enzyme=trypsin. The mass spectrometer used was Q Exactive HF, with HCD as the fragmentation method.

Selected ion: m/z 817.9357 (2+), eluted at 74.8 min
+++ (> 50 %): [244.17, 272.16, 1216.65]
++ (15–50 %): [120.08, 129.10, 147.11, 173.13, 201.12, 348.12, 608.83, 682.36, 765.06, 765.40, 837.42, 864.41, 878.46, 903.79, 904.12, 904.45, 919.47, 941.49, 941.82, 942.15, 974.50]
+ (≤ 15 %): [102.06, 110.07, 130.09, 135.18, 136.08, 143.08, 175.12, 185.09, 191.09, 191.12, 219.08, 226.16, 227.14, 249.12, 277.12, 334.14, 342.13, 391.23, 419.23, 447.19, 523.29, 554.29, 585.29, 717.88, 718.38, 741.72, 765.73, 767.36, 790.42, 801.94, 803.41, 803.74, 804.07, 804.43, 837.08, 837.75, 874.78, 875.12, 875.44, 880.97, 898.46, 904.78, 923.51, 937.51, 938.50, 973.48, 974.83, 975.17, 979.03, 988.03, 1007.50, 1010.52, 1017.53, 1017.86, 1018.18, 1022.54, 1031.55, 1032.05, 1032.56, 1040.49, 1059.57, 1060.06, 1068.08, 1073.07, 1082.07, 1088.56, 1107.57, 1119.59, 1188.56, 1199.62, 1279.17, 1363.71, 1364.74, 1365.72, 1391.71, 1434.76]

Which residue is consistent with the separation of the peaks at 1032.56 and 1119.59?
The match is serine (S): gap 87.03, residue mass 87.03.

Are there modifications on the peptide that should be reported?
The answer is no.

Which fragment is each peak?
120.08 immonium F; 129.10 y1-H2O; 130.09 y1-NH3; 147.11 y1; 173.13 a2; 185.09 int. PS; 201.12 b2; 226.16 y2-H2O; 227.14 y2-NH3; 244.17 y2; 272.16 b3; 391.23 y3; 419.23 b4; 608.83 y12^2; 682.36 y13^2; 717.88 y14^2; 718.38 y14^2 M+1; 919.47 y9; 1032.56 y10; 1119.59 y11; 1199.62 y12-NH3; 1216.65 y12; 1363.71 y13; 1391.71 b14; 1434.76 y14

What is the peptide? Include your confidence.
SIAFPSIGSGRNGFPK [0.99]